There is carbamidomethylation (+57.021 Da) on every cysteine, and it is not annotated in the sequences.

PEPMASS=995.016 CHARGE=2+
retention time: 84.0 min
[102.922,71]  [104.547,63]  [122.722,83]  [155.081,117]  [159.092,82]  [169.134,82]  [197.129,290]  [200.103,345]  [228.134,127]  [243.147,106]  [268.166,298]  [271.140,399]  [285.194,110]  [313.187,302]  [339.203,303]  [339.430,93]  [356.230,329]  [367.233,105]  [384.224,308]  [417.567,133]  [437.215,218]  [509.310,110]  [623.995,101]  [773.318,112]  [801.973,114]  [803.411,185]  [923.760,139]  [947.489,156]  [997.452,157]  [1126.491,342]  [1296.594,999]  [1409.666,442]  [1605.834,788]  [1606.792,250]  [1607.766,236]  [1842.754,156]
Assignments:
437.215	y3
997.452	y9
1126.491	y10
1296.594	y12
1409.666	y13
1605.834	y15
803.411	y15^2+
200.103	b3
313.187	b4
384.224	b5
285.194	a4
356.230	a5
169.134	int(PV-CO)
197.129	int(PV)
268.166	int(APV)
367.233	int(PVIG)
Leading candidate: AGALAPVIGIESSTGLDFDR, 90%
Molecular formula: C87H141N23O30
Cleavages seen: 8 of 19
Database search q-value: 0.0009
Measured neutral mass: 1988.017 Da
Stretches of unproven order: A1-A3, P6-V7, G9-I10, S12-D17, F18-R20

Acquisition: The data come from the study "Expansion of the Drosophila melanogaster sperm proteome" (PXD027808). Biological source: Drosophila melanogaster. Experimental condition: strain: w1118; material: sperm from seminal vesicles; time: 7 days old; medium: cornmeal medium. Digested with trypsin. What were the spectra measured on? Q Exactive.